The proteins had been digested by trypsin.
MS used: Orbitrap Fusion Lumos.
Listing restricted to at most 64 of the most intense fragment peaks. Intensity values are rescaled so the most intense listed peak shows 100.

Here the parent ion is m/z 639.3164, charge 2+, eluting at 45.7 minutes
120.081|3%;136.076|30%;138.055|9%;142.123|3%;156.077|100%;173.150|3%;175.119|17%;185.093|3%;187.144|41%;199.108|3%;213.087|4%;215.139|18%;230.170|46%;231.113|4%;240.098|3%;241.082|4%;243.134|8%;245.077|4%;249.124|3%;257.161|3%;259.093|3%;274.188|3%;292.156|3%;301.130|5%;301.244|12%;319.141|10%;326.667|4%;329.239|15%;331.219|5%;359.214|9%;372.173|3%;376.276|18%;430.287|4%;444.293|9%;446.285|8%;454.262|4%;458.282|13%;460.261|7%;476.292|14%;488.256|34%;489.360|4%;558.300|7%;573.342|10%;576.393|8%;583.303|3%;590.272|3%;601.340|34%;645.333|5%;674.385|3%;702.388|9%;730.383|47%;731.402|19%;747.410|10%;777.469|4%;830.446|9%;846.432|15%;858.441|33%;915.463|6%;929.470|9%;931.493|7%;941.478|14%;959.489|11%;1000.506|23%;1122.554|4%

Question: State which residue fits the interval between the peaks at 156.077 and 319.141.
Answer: The difference is 163.064, which corresponds to tyrosine (Y), residue mass 163.063.

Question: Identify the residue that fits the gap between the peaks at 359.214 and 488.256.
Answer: The match is glutamate (E): gap 129.042, residue mass 129.043.

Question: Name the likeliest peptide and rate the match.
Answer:
1) (+229.16)-EELEQTYH, probability 0.99

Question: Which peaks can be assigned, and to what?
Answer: 136.076: immonium Y, 156.077: y1, 215.139: int(EL-CO), 230.170: whole tag, 243.134: int(EL), 301.130: y2-H2O, 319.141: y2, 331.219: a1, 359.214: b1, 460.261: a2, 488.256: b2, 573.342: a3, 601.340: b3, 702.388: a4, 730.383: b4, 830.446: a5, 858.441: b5, 931.493: a6, 941.478: b6-H2O, 959.489: b6, 1122.554: b7